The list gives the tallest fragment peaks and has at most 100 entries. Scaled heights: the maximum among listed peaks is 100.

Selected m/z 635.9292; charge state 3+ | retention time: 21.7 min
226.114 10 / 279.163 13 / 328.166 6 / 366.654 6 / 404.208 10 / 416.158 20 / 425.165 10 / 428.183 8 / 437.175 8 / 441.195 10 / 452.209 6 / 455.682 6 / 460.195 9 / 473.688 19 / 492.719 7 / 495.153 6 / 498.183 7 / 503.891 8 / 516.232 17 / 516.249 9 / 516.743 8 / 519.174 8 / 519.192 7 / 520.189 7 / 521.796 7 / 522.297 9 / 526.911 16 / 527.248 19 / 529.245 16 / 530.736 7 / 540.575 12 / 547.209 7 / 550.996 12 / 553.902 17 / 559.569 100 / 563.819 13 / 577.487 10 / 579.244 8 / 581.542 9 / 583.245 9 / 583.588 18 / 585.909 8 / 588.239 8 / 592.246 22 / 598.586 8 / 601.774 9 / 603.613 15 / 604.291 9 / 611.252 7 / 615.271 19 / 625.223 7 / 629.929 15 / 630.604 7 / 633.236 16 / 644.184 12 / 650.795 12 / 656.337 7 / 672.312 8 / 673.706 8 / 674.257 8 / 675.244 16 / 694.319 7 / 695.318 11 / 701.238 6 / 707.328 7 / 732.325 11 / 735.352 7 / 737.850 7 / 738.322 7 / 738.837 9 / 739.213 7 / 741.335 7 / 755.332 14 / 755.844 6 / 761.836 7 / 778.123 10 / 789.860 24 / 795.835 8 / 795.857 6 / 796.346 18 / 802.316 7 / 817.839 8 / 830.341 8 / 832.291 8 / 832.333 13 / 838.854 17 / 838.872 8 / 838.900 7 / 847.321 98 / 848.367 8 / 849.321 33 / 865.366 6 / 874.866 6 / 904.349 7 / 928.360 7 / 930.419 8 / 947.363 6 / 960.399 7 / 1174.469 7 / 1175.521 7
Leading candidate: GGSDDSSKDPIDVNY(ph)EK (prob. 99%)
Modified residues: phosphorylation on Y15 | Calculated mass: 1904.7677 Da | Precursor error: -1.0 ppm | Intensity explained: 25% | Bond coverage: 8 of 16 | Protein: Poly [ADP-ribose] polymerase 1 (PARP1, P09874) | Species: Homo sapiens | Neutral mass: 1904.766 Da
Ions assigned:
366.654,y5++
416.158,b9-H2O++
425.165,b9++
441.195,int(DPID)
473.688,b10++
519.174,b6
519.192,y3
579.244,b12-NH3++
629.929,prec-H2O+++
633.236,y4
650.795,y10++
694.319,y11++
832.291,b9-NH3
847.321,y6
849.321,b9
928.360,b10-H2O
960.399,y7
1174.469,b12

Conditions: The biological material was derived from Homo sapiens. Digestion was done with trypsin.